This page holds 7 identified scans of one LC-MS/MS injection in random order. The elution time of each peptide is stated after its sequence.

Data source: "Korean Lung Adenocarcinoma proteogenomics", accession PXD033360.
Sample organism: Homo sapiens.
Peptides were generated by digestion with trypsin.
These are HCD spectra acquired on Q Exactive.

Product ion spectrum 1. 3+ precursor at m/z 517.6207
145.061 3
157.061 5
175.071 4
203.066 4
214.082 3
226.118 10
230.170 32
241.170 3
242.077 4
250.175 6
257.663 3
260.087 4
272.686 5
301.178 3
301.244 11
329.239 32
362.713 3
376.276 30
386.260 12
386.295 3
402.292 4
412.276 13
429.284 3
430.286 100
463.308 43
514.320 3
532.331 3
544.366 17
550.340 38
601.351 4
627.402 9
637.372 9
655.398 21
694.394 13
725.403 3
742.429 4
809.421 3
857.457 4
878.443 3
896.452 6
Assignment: [+229.1629]-VTPQSDGSSSK[+229.1629]
Probability correct: 99%
Labelled peaks:
145.061 3 int(GS)
157.061 5 int(SS-H2O)
175.071 4 int(SS)
203.066 4 int(SD)
214.082 3 unassigned
226.118 10 int(PQ)
230.170 32 intact tag
241.170 3 unassigned
242.077 4 int(SDG-H2O)
250.175 6 unassigned
257.663 3 unassigned
260.087 4 int(SDG)
272.686 5 unassigned
301.178 3 unassigned
301.244 11 a1+
329.239 32 b1+
362.713 3 unassigned
376.276 30 y1+
386.260 12 unassigned
386.295 3 unassigned
402.292 4 a2+
412.276 13 b2-H2O+
429.284 3 unassigned
430.286 100 b2+
463.308 43 y2+
514.320 3 unassigned
532.331 3 y3-H2O+
544.366 17 unassigned
550.340 38 y3+
601.351 4 unassigned
627.402 9 a4+
637.372 9 y4+
655.398 21 b4+
694.394 13 y5+
725.403 3 b5-NH3+
742.429 4 b5+
809.421 3 y6+
857.457 4 b6+
878.443 3 y7-H2O+
896.452 6 y7+
tR = 91.3 min

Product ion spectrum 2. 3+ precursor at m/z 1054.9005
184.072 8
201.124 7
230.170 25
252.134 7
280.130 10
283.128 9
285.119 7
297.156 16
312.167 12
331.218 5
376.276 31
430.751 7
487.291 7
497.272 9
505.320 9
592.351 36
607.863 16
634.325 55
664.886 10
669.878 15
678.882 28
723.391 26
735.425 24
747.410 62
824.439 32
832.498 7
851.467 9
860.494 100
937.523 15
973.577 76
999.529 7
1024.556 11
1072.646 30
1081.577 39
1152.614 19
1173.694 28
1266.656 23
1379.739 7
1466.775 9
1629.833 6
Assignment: [+229.1629]-TTSDLLLVM[+15.9949]SNLYSLNAGSLTMSEK[+229.1629]
Probability correct: 90%
Labelled peaks:
184.072 8 unassigned
201.124 7 int(SL)
230.170 25 intact tag
252.134 7 unassigned
280.130 10 unassigned
283.128 9 unassigned
285.119 7 unassigned
297.156 16 unassigned
312.167 12 unassigned
331.218 5 b1+
376.276 31 y1+
430.751 7 unassigned
487.291 7 unassigned
497.272 9 unassigned
505.320 9 y2+
592.351 36 y3+
607.863 16 unassigned
634.325 55 b4+
664.886 10 unassigned
669.878 15 unassigned
678.882 28 unassigned
723.391 26 y4+
735.425 24 unassigned
747.410 62 b5+
824.439 32 y5+
832.498 7 a6+
851.467 9 unassigned
860.494 100 b6+
937.523 15 y6+
973.577 76 b7+
999.529 7 unassigned
1024.556 11 y7+
1072.646 30 b8+
1081.577 39 y8+
1152.614 19 y9+
1173.694 28 unassigned
1266.656 23 y10+
1379.739 7 y11+
1466.775 9 y12+
1629.833 6 y13+
tR = 164.2 min

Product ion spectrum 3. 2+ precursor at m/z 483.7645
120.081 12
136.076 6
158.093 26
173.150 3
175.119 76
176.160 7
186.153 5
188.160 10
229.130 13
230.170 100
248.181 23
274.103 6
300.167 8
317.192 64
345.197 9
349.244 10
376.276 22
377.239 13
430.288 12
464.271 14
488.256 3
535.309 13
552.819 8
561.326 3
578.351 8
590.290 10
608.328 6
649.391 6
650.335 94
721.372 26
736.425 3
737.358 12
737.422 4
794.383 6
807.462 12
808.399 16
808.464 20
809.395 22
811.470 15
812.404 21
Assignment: [+229.1629]-FSADAAR
Probability correct: 98%
Labelled peaks:
120.081 12 Imm-F
136.076 6 unassigned
158.093 26 y1-NH3+
173.150 3 unassigned
175.119 76 y1+
176.160 7 unassigned
186.153 5 unassigned
188.160 10 unassigned
229.130 13 y2-NH3+
230.170 100 intact tag
248.181 23 unassigned
274.103 6 int(SAD)
300.167 8 y3-NH3+
317.192 64 y3+
345.197 9 unassigned
349.244 10 a1+
376.276 22 unassigned
377.239 13 b1+
430.288 12 unassigned
464.271 14 b2+
488.256 3 unassigned
535.309 13 b3+
552.819 8 unassigned
561.326 3 unassigned
578.351 8 unassigned
590.290 10 y6+
608.328 6 unassigned
649.391 6 unassigned
650.335 94 b4+
721.372 26 b5+
736.425 3 unassigned
737.358 12 unassigned
737.422 4 unassigned
794.383 6 unassigned
807.462 12 unassigned
808.399 16 unassigned
808.464 20 unassigned
809.395 22 unassigned
811.470 15 unassigned
812.404 21 unassigned
tR = 97.3 min

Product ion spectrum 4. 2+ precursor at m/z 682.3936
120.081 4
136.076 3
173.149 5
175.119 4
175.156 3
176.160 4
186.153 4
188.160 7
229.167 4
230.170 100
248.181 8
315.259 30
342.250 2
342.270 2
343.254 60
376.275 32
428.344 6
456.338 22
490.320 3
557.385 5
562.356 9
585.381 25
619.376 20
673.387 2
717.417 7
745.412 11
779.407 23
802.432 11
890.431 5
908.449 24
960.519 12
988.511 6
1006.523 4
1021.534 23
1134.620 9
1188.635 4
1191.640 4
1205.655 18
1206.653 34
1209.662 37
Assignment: [+229.1629]-LIEC[+57.0215]GWK[+229.1629]
Probability correct: 99%
Labelled peaks:
120.081 4 unassigned
136.076 3 unassigned
173.149 5 unassigned
175.119 4 unassigned
175.156 3 unassigned
176.160 4 unassigned
186.153 4 unassigned
188.160 7 unassigned
229.167 4 unassigned
230.170 100 intact tag
248.181 8 unassigned
315.259 30 a1+
342.250 2 unassigned
342.270 2 unassigned
343.254 60 b1+
376.275 32 y1+
428.344 6 a2+
456.338 22 b2+
490.320 3 unassigned
557.385 5 a3+
562.356 9 y2+
585.381 25 b3+
619.376 20 y3+
673.387 2 p-H2O++
717.417 7 a4+
745.412 11 b4+
779.407 23 y4+
802.432 11 b5+
890.431 5 y5-H2O+
908.449 24 y5+
960.519 12 a6+
988.511 6 b6+
1006.523 4 unassigned
1021.534 23 y6+
1134.620 9 unassigned
1188.635 4 unassigned
1191.640 4 unassigned
1205.655 18 unassigned
1206.653 34 unassigned
1209.662 37 unassigned
tR = 148.8 min

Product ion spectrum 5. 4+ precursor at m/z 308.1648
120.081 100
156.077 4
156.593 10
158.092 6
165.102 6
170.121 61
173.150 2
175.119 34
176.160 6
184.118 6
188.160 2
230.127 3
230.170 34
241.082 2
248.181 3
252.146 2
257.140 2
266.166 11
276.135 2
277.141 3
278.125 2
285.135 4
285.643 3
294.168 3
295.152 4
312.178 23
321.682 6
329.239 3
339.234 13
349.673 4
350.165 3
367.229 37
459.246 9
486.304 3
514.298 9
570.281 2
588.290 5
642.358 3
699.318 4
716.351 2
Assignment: [+229.1629]-HFQEFHR
Probability correct: 99%
Labelled peaks:
120.081 100 Imm-F
156.077 4 unassigned
156.593 10 y2++
158.092 6 y1-NH3+
165.102 6 unassigned
170.121 61 unassigned
173.150 2 unassigned
175.119 34 y1+
176.160 6 unassigned
184.118 6 b1++
188.160 2 unassigned
230.127 3 y3++
230.170 34 intact tag
241.082 2 unassigned
248.181 3 unassigned
252.146 2 unassigned
257.140 2 int(FH-CO)
266.166 11 unassigned
276.135 2 int(FQ)
277.141 3 unassigned
278.125 2 unassigned
285.135 4 int(FH)
285.643 3 y4-H2O++
294.168 3 y2-H2O+
295.152 4 y2-NH3+
312.178 23 y2+
321.682 6 b3++
329.239 3 unassigned
339.234 13 a1+
349.673 4 y5-H2O++
350.165 3 y5-NH3++
367.229 37 b1+
459.246 9 y3+
486.304 3 a2+
514.298 9 b2+
570.281 2 y4-H2O+
588.290 5 y4+
642.358 3 b3+
699.318 4 y5-NH3+
716.351 2 y5+
tR = 82.9 min

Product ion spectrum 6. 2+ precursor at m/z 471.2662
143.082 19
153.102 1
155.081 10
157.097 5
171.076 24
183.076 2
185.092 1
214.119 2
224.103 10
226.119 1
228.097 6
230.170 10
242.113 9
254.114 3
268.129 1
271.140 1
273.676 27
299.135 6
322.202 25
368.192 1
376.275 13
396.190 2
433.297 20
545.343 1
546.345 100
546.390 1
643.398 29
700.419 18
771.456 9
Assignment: [+42.0106]-QPPGGSK[+229.1629]
Probability correct: 90%
Labelled peaks:
143.082 19 a1+
153.102 1 unassigned
155.081 10 unassigned
157.097 5 unassigned
171.076 24 b1+
183.076 2 unassigned
185.092 1 unassigned
214.119 2 unassigned
224.103 10 unassigned
226.119 1 unassigned
228.097 6 unassigned
230.170 10 intact tag
242.113 9 unassigned
254.114 3 unassigned
268.129 1 b2+
271.140 1 unassigned
273.676 27 unassigned
299.135 6 unassigned
322.202 25 unassigned
368.192 1 unassigned
376.275 13 y1+
396.190 2 unassigned
433.297 20 unassigned
545.343 1 unassigned
546.345 100 unassigned
546.390 1 unassigned
643.398 29 unassigned
700.419 18 unassigned
771.456 9 y6+
tR = 66.7 min

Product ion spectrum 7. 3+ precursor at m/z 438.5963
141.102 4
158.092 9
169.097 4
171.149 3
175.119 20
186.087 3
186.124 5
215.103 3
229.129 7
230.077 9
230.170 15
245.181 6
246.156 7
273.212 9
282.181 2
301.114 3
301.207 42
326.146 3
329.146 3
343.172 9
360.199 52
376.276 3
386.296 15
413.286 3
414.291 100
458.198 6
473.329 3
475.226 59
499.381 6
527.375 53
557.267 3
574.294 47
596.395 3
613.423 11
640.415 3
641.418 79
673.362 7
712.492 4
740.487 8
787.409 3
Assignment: [+229.1629]-ALLNVVDNAR
Probability correct: 99%
Labelled peaks:
141.102 4 unassigned
158.092 9 y1-NH3+
169.097 4 unassigned
171.149 3 unassigned
175.119 20 y1+
186.087 3 int(NA)
186.124 5 unassigned
215.103 3 int(VD)
229.129 7 y2-NH3+
230.077 9 int(DN)
230.170 15 intact tag
245.181 6 unassigned
246.156 7 y2+
273.212 9 a1+
282.181 2 unassigned
301.114 3 int(DNA)
301.207 42 b1+
326.146 3 unassigned
329.146 3 int(VDN)
343.172 9 y3-NH3+
360.199 52 y3+
376.276 3 unassigned
386.296 15 a2+
413.286 3 unassigned
414.291 100 b2+
458.198 6 y4-NH3+
473.329 3 unassigned
475.226 59 y4+
499.381 6 a3+
527.375 53 b3+
557.267 3 y5-NH3+
574.294 47 y5+
596.395 3 unassigned
613.423 11 a4+
640.415 3 unassigned
641.418 79 b4+
673.362 7 y6+
712.492 4 a5+
740.487 8 b5+
787.409 3 y7+
tR = 145.2 min